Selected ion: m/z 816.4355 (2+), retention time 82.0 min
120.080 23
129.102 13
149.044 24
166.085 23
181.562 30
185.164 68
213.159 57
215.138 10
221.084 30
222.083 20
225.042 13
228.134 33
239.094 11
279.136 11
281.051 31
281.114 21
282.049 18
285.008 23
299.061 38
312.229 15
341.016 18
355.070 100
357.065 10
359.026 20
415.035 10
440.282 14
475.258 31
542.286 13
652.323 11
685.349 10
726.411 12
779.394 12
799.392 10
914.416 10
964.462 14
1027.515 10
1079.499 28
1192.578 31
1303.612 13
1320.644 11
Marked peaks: y1 at 166.085, y2 at 281.114, y7 at 779.394, y9 at 964.462, y10 at 1079.499, y11 at 1192.578, y12 at 1320.644, b2 at 213.159, b3 at 312.229, b4 at 440.282, y12-NH3 at 1303.612, y12-NH3++ at 652.323, a2 at 185.164, imm. F at 120.080
Top candidate: LVVQIDNAKLAADDF
Posterior probability: 0.99
Lower-ranked matches: none in contention
Molecular formula: C73H118N18O24 | Monoisotopic mass: 1630.8566 Da | Intensity explained: 38% | Bonds covered: 8 of 14 | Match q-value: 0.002 | Peptide ends: one end was not made by the enzyme | Order not shown by the fragments: L1-V2, N7-A8, K9-D13

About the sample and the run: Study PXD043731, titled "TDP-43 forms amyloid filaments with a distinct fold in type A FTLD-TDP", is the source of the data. Sample organism: Homo sapiens. Protein digestion was performed with chymotrypsin. Tandem mass spectra were obtained on Orbitrap Eclipse by means of HCD fragmentation.